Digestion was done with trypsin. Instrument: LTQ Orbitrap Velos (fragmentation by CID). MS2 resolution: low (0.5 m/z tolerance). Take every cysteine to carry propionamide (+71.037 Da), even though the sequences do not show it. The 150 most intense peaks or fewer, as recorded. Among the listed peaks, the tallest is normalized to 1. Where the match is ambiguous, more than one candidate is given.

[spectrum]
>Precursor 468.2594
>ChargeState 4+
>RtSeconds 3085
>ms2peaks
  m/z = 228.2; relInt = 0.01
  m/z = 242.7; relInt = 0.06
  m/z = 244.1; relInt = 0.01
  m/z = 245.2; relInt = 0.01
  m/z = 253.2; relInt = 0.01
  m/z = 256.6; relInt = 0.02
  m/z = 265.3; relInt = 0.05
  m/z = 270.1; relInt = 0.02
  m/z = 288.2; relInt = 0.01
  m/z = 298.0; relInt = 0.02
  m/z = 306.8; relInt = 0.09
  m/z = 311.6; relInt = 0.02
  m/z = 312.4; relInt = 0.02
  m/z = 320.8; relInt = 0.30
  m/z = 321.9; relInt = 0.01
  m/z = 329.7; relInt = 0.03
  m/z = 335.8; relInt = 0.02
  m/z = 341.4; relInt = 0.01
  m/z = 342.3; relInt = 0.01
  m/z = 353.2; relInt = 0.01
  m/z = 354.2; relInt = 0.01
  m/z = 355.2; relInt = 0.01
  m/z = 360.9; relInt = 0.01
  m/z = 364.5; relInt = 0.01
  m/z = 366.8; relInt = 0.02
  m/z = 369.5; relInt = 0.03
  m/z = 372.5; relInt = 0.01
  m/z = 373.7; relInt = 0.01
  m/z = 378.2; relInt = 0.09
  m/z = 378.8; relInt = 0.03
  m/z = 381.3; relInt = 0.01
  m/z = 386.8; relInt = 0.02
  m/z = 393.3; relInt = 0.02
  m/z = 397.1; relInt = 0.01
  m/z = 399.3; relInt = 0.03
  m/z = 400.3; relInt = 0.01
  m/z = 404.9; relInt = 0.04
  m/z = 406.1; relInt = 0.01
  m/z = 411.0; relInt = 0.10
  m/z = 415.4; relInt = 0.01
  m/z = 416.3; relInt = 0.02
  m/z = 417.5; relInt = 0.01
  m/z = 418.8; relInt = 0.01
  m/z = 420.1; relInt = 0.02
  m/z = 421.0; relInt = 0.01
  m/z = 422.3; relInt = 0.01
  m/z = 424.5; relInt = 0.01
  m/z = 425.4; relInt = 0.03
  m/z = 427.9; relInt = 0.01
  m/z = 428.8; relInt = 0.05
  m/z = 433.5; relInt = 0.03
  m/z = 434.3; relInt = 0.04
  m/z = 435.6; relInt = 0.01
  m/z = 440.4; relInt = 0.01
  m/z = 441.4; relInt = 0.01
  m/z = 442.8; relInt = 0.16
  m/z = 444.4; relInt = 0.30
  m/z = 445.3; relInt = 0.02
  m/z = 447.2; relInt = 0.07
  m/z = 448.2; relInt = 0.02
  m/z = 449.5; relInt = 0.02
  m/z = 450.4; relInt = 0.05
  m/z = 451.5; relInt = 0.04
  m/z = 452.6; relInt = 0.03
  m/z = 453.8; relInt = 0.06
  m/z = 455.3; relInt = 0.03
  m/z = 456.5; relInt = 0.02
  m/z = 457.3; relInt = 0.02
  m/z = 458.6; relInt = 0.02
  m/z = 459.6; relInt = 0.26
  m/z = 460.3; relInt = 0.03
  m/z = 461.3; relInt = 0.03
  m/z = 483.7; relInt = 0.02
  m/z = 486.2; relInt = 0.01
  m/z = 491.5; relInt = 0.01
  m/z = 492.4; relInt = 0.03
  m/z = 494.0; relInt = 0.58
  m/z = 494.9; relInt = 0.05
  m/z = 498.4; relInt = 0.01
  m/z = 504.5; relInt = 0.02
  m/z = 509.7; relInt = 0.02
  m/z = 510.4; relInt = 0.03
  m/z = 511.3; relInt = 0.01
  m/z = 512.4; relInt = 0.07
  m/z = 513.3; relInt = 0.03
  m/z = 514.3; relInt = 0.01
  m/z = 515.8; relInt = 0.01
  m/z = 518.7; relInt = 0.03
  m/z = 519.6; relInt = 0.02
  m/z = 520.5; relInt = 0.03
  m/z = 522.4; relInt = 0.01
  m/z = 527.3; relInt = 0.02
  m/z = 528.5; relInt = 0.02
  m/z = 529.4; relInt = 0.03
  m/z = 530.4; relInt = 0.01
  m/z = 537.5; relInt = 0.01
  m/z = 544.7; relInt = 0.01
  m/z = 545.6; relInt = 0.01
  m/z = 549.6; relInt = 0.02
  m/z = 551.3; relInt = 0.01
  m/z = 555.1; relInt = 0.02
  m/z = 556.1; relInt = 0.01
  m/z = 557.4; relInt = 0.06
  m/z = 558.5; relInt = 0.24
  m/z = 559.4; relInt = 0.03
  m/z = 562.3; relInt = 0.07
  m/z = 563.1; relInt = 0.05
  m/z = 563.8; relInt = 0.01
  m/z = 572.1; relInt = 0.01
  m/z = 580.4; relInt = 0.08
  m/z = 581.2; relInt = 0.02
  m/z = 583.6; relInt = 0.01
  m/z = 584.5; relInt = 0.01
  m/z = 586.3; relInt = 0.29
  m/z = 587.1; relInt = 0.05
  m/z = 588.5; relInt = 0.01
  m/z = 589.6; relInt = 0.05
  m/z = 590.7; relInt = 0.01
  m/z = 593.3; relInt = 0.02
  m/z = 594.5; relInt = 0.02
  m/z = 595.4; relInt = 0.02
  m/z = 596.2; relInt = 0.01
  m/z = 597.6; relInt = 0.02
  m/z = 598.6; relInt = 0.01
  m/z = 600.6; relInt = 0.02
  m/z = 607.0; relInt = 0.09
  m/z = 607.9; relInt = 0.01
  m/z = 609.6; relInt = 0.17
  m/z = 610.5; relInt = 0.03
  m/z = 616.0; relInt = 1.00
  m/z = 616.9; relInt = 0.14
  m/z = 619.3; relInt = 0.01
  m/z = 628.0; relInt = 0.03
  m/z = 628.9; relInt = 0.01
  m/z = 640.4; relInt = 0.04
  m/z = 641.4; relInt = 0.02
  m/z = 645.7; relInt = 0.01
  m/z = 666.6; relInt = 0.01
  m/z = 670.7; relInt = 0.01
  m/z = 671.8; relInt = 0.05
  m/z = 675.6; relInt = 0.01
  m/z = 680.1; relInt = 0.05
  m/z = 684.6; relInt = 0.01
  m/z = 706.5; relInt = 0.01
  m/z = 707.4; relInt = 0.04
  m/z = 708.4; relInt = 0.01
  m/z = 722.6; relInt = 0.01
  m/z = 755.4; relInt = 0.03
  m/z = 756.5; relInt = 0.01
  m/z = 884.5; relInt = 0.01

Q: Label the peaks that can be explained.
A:
- 444.4: y7++
- 494.0: y8++ +V
- 558.5: y9++ +E
- 616.0: y10++ +D
- 411.0: y10+++
- 512.4: b4
- 640.4: b5 +Q
- 320.8: b5++
- 378.2: b6++ +D
- 442.8: b7++ +E
- 607.0: y10-H2O++
- 513.3: b4 isotope
- 641.4: b5 isotope

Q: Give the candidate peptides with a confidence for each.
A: IRELQDEVDRLSQIR [0.99]